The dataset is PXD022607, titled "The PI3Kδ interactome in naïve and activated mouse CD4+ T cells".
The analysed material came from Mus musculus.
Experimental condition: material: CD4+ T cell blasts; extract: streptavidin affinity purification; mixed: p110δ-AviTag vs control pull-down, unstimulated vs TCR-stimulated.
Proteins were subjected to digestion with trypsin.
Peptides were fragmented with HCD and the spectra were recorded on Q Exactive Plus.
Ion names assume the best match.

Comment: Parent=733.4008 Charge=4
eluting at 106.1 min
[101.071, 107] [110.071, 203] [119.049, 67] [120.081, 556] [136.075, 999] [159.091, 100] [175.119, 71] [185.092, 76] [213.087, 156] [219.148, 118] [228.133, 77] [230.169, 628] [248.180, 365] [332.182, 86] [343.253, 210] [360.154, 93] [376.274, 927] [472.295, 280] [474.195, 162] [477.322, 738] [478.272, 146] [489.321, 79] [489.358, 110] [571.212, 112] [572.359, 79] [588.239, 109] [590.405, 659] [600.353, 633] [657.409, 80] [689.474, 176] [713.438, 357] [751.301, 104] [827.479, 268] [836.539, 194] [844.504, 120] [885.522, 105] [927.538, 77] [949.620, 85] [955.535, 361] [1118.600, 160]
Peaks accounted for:
m/z 376.274: y1
m/z 477.322: y2
m/z 590.405: y3
m/z 689.474: y4
m/z 836.539: y5
m/z 949.620: y6
m/z 343.253: b1
m/z 472.295: b2
m/z 600.353: b3
m/z 713.438: b4
m/z 827.479: b5
m/z 955.535: b6
m/z 1118.600: b7
m/z 572.359: a3
m/z 927.538: a6
m/z 185.092: internal-PD-CO
m/z 213.087: internal-PD
m/z 228.133: internal-LN
m/z 360.154: internal-PDF
m/z 474.195: internal-PDFN
m/z 588.239: internal-PDFNN
m/z 751.301: internal-PDFNNY
m/z 101.071: immonium Q
m/z 120.081: immonium F
m/z 136.075: immonium Y
m/z 230.169: intact tag
Top hit: [TMT6plex]-LEQLNQYPDFNNYLIFVLTK[TMT6plex] (very high)
Modified residues: a TMT 6/10/11-plex tag on the N-terminus and a TMT 6/10/11-plex tag on K20; Formula: C133[13C]8H214N28[15N]2O37; Calculated mass: 2929.5995 Da; Matched intensity: 82%; Source protein: Transportin-1 (Tnpo1, Q8BFY9); Protein positions: 45-64; Taxon: Mus musculus; Precursor neutral mass: 2929.574 Da